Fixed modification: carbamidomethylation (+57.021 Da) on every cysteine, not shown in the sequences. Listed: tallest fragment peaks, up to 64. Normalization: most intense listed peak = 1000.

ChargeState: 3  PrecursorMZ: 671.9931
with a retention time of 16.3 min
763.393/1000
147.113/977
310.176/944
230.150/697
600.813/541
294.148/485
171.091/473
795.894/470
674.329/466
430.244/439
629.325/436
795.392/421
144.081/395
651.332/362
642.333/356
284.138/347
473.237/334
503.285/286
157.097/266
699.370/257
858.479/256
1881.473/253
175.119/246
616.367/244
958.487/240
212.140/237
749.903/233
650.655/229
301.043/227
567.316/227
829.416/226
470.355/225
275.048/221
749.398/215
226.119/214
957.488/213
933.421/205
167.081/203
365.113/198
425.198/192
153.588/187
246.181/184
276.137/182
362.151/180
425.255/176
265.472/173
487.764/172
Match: RLREQGYAPEM(+15.99)IEMM(+15.99)K (0.85)
Theoretical neutral mass: 2012.9482 Da; Matched intensity: 32%; Cleavages seen: 6 of 15; Measured neutral mass: 2012.957 Da; Residues the ladder does not order: R1-A8, P9-E10, I12-E13
Annotation:
147.113,y1
294.148,y2
487.764,b8++
600.813,b10++
674.329,b11++
795.392,b13++
230.150,y2-CH4SO
276.137,y2-H2O
957.488,b8-NH3
650.655,precursor-CH4SO+++
795.894,b13++ 13C
958.487,b8-NH3 13C

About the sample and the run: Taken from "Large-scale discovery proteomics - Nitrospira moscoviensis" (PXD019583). The biological source of the sample is Nitrospira moscoviensis. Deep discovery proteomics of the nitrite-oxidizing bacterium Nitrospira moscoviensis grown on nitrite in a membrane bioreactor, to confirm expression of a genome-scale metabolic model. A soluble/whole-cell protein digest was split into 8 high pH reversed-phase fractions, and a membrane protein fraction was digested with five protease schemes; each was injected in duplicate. Sample details: strain: M-1; genome: NZ_CP011801.1; material: cells; medium: NOB mineral salts medium with nitrite; setting: membrane bioreactor, steady state; extract: membrane protein fraction (DDM solubilised). Proteins were subjected to digestion with trypsin. The spectra were recorded on Q Exactive.